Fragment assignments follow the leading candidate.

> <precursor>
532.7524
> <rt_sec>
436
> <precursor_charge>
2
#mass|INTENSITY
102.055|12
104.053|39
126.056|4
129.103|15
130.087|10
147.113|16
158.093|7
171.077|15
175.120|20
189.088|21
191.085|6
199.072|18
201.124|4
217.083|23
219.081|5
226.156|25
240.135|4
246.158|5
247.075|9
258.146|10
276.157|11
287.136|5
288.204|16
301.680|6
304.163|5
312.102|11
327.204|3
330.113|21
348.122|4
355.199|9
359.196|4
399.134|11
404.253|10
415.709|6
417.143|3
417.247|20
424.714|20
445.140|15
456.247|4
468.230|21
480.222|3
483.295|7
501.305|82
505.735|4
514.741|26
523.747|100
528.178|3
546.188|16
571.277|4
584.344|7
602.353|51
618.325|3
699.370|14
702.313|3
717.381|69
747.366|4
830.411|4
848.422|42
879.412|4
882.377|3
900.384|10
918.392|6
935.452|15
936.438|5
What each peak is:
* 102.055 = a1
* 104.053 = immonium M
* 129.103 = y1-18
* 130.087 = y1-17
* 147.113 = y1
* 189.088 = a2
* 191.085 = SM-28 internal
* 199.072 = b2-18
* 217.083 = b2
* 219.081 = SM internal
* 226.156 = PK internal
* 247.075 = MD internal
* 258.146 = y2-18
* 276.157 = y2
* 301.680 = y5^2
* 327.204 = TPK internal
* 330.113 = b3-18
* 348.122 = b3
* 355.199 = PKE internal
* 359.196 = y6^2
* 404.253 = y3
* 415.709 = y7-18^2
* 424.714 = y7^2
* 445.140 = b4-18
* 456.247 = TPKE internal
* 468.230 = y8^2
* 483.295 = y4-18
* 501.305 = y4
* 523.747 = prec-18^2
* 546.188 = b5-18
* 584.344 = y5-18
* 602.353 = y5
* 699.370 = y6-18
* 717.381 = y6
* 830.411 = y7-18
* 848.422 = y7
* 900.384 = b8-18
* 918.392 = b8
* 935.452 = y8
Best candidate: ESMDTPKEK (very high)
Monoisotopic mass: 1063.4856 Da; Error: +4.4 ppm; Share of listed intensity explained: 80%; Bonds covered: 8 of 8; Protein match: Phosphoenolpyruvate synthase (DVU_1833, Q72B07); Location: 1128-1136; Protein's organism: Nitratidesulfovibrio vulgaris; Precursor neutral mass: 1063.490 Da; Order not shown by the fragments: none

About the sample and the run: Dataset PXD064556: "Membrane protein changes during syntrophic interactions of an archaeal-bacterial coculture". Organisms in this study: Nitratidesulfovibrio vulgaris str. Hildenborough and Methanococcus maripaludis S2. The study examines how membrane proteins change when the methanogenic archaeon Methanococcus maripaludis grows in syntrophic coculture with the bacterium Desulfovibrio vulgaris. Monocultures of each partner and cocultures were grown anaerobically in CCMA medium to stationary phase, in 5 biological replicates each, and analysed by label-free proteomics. Conditions of this sample: material: whole cells; medium: CCMA medium, anaerobic, 37 °C; time: stationary phase. The sample was digested using trypsin. MS instrument: Orbitrap Exploris 480 | fragmentation: HCD.